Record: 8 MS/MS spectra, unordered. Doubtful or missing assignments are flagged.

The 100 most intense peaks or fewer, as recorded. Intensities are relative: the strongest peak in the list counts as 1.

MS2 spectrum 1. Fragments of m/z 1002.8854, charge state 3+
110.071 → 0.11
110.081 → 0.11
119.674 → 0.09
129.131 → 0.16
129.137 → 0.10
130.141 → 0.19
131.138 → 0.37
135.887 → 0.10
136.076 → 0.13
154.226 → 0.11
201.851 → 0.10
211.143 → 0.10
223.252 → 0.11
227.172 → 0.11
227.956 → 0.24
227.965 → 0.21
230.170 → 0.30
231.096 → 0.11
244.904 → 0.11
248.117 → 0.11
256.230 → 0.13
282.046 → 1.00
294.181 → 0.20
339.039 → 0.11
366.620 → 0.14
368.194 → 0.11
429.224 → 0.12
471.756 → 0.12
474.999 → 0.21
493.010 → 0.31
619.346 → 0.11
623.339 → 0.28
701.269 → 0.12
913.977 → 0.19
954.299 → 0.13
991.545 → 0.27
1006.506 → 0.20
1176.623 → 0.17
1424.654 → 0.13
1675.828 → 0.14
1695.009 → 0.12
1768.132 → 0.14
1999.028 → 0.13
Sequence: unidentified

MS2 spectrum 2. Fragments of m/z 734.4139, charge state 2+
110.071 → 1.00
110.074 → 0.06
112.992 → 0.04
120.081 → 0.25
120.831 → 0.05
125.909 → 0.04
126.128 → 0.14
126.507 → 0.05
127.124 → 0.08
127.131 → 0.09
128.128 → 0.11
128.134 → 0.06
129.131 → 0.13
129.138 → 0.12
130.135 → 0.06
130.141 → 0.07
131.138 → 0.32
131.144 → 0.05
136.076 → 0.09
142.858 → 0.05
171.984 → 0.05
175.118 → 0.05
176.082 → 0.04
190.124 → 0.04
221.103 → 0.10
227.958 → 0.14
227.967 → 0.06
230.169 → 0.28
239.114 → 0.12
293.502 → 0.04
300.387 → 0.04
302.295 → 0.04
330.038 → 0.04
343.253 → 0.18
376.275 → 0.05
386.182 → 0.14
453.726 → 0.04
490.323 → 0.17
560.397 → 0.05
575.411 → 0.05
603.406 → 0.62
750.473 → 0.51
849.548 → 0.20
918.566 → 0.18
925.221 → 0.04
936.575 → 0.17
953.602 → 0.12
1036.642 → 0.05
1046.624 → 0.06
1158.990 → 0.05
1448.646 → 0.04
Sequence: [+229.1629]-LFLFVSQHTF - moderate
Matched peaks:
m/z 343.253: b1
m/z 490.323: b2
m/z 603.406: b3
m/z 750.473: b4
m/z 849.548: b5
m/z 936.575: b6
m/z 386.182: y3-H2O
m/z 918.566: b6-H2O
m/z 1046.624: b7-H2O
m/z 575.411: a3
m/z 221.103: internal HT-H2O
m/z 239.114: internal HT
m/z 110.071: H immonium
m/z 120.081: F immonium
m/z 230.169: cleaved tag
m/z 126.128: reporter
m/z 127.124: reporter
m/z 127.131: reporter
m/z 128.128: reporter
m/z 128.134: reporter
m/z 129.131: reporter
m/z 129.138: reporter
m/z 130.135: reporter
m/z 130.141: reporter
m/z 131.138: reporter
m/z 131.144: reporter

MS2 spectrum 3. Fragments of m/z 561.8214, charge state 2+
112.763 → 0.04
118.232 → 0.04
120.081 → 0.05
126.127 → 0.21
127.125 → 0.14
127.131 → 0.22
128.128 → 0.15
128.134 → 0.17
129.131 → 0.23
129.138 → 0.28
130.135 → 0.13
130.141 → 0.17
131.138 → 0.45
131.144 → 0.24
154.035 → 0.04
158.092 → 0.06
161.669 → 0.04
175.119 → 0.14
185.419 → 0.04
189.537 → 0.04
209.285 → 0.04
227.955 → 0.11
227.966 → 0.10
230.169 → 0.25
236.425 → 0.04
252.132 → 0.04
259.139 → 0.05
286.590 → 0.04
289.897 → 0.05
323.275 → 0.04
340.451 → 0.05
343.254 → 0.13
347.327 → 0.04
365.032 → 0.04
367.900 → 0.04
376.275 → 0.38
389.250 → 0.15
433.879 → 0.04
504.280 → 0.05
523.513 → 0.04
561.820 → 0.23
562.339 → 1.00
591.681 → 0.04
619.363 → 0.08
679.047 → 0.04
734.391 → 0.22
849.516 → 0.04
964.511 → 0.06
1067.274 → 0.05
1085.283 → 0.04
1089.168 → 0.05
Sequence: [+229.1629]-LFEDLTR - very weak
Matched peaks:
m/z 175.119: y1
m/z 389.250: y3
m/z 504.280: y4
m/z 343.254: b1
m/z 619.363: b3
m/z 734.391: b4
m/z 158.092: y1-NH3
m/z 259.139: y2-NH3
m/z 561.820: precursor 2+
m/z 120.081: F immonium
m/z 230.169: cleaved tag
m/z 126.127: reporter
m/z 127.125: reporter
m/z 127.131: reporter
m/z 128.128: reporter
m/z 128.134: reporter
m/z 129.131: reporter
m/z 129.138: reporter
m/z 130.135: reporter
m/z 130.141: reporter
m/z 131.138: reporter
m/z 131.144: reporter

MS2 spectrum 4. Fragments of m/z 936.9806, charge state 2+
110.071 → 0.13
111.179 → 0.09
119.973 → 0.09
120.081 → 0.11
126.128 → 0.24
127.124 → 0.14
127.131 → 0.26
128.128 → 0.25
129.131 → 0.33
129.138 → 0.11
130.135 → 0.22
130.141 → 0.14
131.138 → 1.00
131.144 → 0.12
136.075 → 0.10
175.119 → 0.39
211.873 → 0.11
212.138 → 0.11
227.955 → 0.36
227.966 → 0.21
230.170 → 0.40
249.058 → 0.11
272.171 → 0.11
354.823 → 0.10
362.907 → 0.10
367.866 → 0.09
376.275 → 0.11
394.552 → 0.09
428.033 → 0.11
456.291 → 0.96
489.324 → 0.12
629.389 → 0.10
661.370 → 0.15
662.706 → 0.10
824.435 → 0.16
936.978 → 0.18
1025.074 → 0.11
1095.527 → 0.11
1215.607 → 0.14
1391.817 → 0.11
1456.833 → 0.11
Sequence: [+229.1629]-SSLGSYLYDSDPALR - strong
PTMs: a TMT 6/10/11-plex tag on the N-terminus
Intensity explained: 67%
Backbone bonds with an ion: 5 of 14
Source protein: Heparanase (Dmel\CG14309, Q9VE79)
Taxon: Drosophila melanogaster
Matched peaks:
m/z 175.119: y1
m/z 456.291: y4
m/z 661.370: b5
m/z 824.435: b6
m/z 1215.607: b9
m/z 489.324: a3
m/z 936.978: precursor 2+
m/z 136.075: Y immonium
m/z 230.170: cleaved tag
m/z 126.128: reporter
m/z 127.124: reporter
m/z 127.131: reporter
m/z 128.128: reporter
m/z 129.131: reporter
m/z 129.138: reporter
m/z 130.135: reporter
m/z 130.141: reporter
m/z 131.138: reporter
m/z 131.144: reporter

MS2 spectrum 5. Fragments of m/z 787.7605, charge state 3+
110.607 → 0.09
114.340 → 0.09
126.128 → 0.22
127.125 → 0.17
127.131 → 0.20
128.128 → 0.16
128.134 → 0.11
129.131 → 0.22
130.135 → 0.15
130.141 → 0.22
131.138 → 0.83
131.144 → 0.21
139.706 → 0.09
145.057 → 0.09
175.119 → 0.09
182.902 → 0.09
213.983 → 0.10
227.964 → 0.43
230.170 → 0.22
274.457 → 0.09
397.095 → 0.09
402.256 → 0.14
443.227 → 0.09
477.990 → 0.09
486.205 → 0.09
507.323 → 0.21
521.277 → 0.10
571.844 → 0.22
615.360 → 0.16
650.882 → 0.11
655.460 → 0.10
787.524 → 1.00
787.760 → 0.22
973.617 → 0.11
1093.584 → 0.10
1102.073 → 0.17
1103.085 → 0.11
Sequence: [+229.1629]-SK[+229.1629]EPLESAAATEQTPSTR - strong
PTMs: a TMT 6/10/11-plex tag on the N-terminus and a TMT 6/10/11-plex tag on K2
Intensity explained: 57%
Backbone bonds with an ion: 6 of 17
Source protein: Origin recognition complex subunit 1 (Orc1, O16810)
Taxon: Drosophila melanogaster
Matched peaks:
m/z 175.119: y1
m/z 402.256: b3 2+
m/z 507.323: b5 2+
m/z 571.844: b6 2+
m/z 615.360: b7 2+
m/z 650.882: b8 2+
m/z 443.227: y4-NH3
m/z 787.760: precursor 3+
m/z 230.170: cleaved tag
m/z 126.128: reporter
m/z 127.125: reporter
m/z 127.131: reporter
m/z 128.128: reporter
m/z 128.134: reporter
m/z 129.131: reporter
m/z 130.135: reporter
m/z 130.141: reporter
m/z 131.138: reporter
m/z 131.144: reporter

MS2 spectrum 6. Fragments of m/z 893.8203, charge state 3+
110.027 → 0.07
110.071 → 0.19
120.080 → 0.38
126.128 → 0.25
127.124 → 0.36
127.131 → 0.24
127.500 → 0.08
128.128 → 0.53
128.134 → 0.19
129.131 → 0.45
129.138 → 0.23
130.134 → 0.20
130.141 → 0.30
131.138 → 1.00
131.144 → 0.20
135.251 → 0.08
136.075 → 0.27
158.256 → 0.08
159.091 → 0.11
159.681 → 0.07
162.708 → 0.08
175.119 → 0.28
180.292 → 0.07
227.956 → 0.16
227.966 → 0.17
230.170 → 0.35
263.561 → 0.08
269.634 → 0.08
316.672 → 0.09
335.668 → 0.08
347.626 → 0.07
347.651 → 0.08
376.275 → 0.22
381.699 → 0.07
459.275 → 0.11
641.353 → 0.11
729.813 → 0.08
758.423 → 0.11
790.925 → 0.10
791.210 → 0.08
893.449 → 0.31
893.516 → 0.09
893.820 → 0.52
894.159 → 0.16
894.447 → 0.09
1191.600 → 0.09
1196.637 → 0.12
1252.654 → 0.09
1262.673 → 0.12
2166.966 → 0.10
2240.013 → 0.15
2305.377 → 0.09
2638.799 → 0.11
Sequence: unidentified

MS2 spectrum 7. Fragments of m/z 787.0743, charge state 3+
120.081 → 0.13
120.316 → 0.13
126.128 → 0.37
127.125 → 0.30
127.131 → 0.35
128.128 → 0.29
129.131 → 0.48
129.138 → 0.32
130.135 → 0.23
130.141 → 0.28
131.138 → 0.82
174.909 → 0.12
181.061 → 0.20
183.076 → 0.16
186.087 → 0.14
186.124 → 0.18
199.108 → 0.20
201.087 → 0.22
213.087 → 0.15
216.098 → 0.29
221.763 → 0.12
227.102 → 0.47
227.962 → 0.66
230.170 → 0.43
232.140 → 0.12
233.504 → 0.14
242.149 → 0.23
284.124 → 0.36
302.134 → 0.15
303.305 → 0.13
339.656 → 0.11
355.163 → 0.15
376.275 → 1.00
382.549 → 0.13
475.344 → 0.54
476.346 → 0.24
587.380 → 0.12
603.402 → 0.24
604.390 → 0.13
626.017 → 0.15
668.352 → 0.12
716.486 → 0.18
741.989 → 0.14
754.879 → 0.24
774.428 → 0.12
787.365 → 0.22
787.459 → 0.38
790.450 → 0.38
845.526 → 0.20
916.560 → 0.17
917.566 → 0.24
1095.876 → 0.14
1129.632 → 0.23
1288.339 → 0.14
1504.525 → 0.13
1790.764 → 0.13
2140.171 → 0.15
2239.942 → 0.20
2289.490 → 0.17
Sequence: [+42.0106]-SATETLNVEAATPEIGEEVK[+229.1629] - strong
PTMs: acetylation on the N-terminus and a TMT 6/10/11-plex tag on K20
Intensity explained: 50%
Backbone bonds with an ion: 7 of 19
Source protein: Methionine aminopeptidase 2 (und, O61540)
Taxon: Drosophila melanogaster
Matched peaks:
m/z 376.275: y1
m/z 475.344: y2
m/z 604.390: y3
m/z 790.450: y5
m/z 1129.632: y8
m/z 201.087: b2
m/z 302.134: b3
m/z 183.076: b2-H2O
m/z 284.124: b3-H2O
m/z 230.170: cleaved tag
m/z 126.128: reporter
m/z 127.125: reporter
m/z 127.131: reporter
m/z 128.128: reporter
m/z 129.131: reporter
m/z 129.138: reporter
m/z 130.135: reporter
m/z 130.141: reporter
m/z 131.138: reporter
m/z 476.346: y2 isotope

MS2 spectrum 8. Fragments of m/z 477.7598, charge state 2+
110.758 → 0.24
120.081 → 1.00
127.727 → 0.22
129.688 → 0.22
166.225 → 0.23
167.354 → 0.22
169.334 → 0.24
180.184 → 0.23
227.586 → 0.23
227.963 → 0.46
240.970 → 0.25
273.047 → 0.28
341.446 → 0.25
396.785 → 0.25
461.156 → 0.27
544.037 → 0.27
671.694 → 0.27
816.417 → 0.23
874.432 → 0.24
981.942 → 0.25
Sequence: unassigned

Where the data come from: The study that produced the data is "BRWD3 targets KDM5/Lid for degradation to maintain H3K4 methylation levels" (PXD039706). The sample was taken from Drosophila melanogaster. The sample: material: embryos; time: 18-24 h after egg laying; extract: anti-HA immunoprecipitation; mixed conditions: BRWD3-HA IP and Oregon-R control IP, 3 replicates each. Cleaved with trypsin. MS2 spectra: HCD, acquired on Orbitrap Fusion.